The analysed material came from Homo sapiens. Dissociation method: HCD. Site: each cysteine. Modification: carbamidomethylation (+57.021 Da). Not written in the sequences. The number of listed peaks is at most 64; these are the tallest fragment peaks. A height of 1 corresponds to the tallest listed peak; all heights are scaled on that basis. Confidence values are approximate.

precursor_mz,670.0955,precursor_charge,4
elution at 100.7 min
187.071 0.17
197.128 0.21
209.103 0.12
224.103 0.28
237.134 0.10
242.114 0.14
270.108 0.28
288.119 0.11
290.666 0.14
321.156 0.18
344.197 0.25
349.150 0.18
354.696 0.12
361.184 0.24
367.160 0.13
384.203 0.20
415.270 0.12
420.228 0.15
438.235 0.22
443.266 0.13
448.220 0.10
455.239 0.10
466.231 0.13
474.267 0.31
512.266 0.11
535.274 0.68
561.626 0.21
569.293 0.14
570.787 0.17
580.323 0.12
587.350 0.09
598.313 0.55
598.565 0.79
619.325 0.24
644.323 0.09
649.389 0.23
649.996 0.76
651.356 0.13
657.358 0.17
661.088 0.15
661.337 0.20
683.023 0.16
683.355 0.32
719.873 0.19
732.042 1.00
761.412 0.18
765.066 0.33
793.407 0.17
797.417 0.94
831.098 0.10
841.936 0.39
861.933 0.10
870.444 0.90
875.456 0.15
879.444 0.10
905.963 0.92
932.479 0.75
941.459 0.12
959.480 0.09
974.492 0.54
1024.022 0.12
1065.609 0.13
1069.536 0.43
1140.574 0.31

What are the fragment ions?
{"361.184": "y3 +ADR", "474.267": "y4 +I", "587.350": "y5 +I", "761.412": "y7 +SS", "875.456": "y8 +N", "438.235": "y8^2", "932.479": "y9 +G", "1069.536": "y10 +H", "535.274": "y10^2", "1140.574": "y11 +A", "570.787": "y11^2", "719.873": "y14^2 +ANI", "793.407": "y15^2 +F", "841.936": "y16^2 +P", "561.626": "y16^3", "870.444": "y17^2 +G", "905.963": "y18^2 +A", "974.492": "y19^2 +H", "649.996": "y19^3", "1024.022": "y20^2 +V", "683.023": "y20^3", "732.042": "y21^3 +F", "765.066": "y22^3 +V", "797.417": "y23^3 +P", "598.313": "y23^4", "831.098": "y24^3 +T", "187.071": "b2 +EG", "288.119": "b3 +T", "657.358": "y6-NH3", "861.933": "y17-NH3^2", "270.108": "b3-H2O", "367.160": "b4-H2O", "466.231": "b5-H2O", "197.128": "PV internal", "209.103": "HA internal", "237.134": "VH internal", "344.197": "PVF internal", "384.203": "FVH internal", "443.266": "PVFV internal", "455.239": "FVHA internal", "580.323": "PVFVH internal", "651.356": "PVFVHA internal", "598.565": "y23^4 iso1", "683.355": "y20^3 iso1"}

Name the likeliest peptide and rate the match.
EGTPVFVHAGPFANIAHGNSSIIADR, probability 99%